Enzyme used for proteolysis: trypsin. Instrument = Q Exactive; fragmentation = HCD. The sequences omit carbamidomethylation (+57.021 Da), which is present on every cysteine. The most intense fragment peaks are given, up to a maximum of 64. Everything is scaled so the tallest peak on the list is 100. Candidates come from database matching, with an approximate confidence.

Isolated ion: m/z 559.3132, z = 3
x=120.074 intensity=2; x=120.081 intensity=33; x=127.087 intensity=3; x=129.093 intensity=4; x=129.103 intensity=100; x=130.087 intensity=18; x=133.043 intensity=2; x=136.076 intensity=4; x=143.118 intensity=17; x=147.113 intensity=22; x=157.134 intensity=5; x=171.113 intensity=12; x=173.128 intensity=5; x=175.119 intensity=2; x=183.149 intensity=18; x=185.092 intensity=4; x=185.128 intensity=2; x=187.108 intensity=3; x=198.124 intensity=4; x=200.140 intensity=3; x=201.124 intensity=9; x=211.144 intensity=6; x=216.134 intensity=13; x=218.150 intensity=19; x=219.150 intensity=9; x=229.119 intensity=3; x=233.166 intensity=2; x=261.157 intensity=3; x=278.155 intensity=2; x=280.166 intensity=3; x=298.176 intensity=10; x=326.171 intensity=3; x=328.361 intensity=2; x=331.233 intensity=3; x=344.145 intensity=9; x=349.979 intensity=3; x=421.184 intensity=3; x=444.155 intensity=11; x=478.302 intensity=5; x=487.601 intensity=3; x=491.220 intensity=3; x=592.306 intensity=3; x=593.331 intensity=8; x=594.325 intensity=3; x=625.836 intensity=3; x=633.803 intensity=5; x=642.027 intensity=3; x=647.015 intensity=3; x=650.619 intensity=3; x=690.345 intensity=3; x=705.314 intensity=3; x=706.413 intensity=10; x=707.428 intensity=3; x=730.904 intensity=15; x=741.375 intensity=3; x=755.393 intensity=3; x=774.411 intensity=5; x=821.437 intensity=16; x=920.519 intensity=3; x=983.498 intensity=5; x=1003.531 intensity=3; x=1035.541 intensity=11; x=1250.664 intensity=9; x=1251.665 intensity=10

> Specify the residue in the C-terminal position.
Lysine (K).

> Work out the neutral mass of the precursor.
Neutral mass: 1674.918 Da; formula: (m/z − 1.00728) × 3.

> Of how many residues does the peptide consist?
15 amino acid residues.

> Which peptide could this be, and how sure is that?
1. KSPISKDVDLDFLAK, probability 99%

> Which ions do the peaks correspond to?
147.113 [y1]; 218.150 [y2]; 331.233 [y3]; 478.302 [y4]; 593.331 [y5]; 706.413 [y6]; 821.437 [y7]; 1035.541 [y9]; 1250.664 [y11]; 625.836 [y11(2+)]; 730.904 [y13(2+)]; 487.601 [y13(3+)]; 216.134 [b2]; 129.103 [y1-H2O]; 130.087 [y1-NH3]; 200.140 [y2-H2O]; 201.124 [y2-NH3]; 198.124 [b2-H2O]; 280.166 [int SPI-H2O]; 298.176 [int SPI]; 344.145 [int DLD]; 120.081 [Imm-F]; 1251.665 [y11 M+1]